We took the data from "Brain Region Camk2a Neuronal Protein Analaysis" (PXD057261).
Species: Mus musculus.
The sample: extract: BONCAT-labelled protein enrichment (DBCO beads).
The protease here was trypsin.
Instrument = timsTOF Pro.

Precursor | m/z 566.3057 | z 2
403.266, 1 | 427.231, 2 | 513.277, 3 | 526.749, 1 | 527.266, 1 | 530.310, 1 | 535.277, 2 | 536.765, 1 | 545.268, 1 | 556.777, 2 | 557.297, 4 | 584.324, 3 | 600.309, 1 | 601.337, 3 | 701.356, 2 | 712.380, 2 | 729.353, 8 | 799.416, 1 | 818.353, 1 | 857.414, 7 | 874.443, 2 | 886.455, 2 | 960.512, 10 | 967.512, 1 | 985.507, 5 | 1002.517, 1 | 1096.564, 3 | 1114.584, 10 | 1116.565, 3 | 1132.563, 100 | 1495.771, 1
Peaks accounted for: {"403.27": "y3", "600.31": "b5", "729.35": "b6", "857.41": "b7", "985.51": "b8", "701.36": "a6"}
Best candidate: NLRSEEQKK
Estimated confidence: good, 90%
Mods: none; Precursor mass error: -6.7 ppm; Share of listed intensity explained: 13%; Protein's organism: Mus musculus; Order not shown by the fragments: N1-E5